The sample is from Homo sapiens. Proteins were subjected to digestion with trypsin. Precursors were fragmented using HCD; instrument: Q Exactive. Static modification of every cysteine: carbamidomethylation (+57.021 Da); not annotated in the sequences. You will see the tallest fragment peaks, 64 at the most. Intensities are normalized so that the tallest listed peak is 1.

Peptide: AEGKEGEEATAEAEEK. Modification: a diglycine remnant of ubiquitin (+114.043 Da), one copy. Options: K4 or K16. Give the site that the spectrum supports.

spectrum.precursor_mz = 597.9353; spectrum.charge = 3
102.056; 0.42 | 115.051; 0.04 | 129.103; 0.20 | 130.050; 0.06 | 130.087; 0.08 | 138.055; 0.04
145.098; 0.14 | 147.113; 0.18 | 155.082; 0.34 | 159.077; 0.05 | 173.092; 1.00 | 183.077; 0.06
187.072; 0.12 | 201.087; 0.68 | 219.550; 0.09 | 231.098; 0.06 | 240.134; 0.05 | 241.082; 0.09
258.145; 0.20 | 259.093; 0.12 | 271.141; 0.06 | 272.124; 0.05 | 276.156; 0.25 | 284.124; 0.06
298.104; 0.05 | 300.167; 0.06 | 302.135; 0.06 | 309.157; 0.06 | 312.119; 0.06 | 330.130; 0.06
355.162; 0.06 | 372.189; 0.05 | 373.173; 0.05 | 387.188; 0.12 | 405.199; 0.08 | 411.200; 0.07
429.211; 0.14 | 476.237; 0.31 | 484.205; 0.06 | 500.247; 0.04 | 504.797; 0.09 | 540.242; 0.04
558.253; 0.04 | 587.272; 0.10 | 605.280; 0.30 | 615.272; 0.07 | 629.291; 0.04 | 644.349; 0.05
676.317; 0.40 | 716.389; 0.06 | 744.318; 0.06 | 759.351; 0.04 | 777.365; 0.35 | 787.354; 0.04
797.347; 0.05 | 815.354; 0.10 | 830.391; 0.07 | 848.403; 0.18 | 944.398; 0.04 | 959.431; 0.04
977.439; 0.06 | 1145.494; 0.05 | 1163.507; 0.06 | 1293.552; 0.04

Site assignment: K4 (AEGK[GG]EGEEATAEAEEK). y4 at 476.237, y6 at 676.317 and y7 at 777.365 can be matched with the modification on K4, but not with it on K16.

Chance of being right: 99%
Fragment matches: 102.056 is E immonium, 129.103 is y1-H2O, 130.087 is y1-NH3, 147.113 is y1, 159.077 is int EG-CO, 173.092 is a2, 183.077 is b2-H2O, 187.072 is int EG, 201.087 is b2, 231.098 is int EE-CO, 241.082 is int EE-H2O, 258.145 is y2-H2O, 259.093 is int EE, 272.124 is int AEA, 276.156 is y2, 284.124 is int EAT-H2O, 300.167 is int GK[GG], 302.135 is int EAT, 312.119 is int EEA-H2O, 330.130 is int EEA, 372.189 is int K[GG]E, 373.173 is int EATA, 387.188 is y3-H2O, 405.199 is y3, 411.200 is int EGK[GG]-H2O, 429.211 is int EGK[GG], 476.237 is y4, 500.247 is b4, 558.253 is int EGK[GG]E, 587.272 is y5-H2O, 605.280 is y5, 629.291 is b5, 676.317 is y6, 759.351 is y7-H2O, 777.365 is y7, 787.354 is y14-H2O²⁺, 797.347 is b7-H2O, 815.354 is b7, 830.391 is y8-H2O, 848.403 is y8, 944.398 is b8, 959.431 is y9-H2O, 977.439 is y9, 1145.494 is y11-H2O, 1163.507 is y11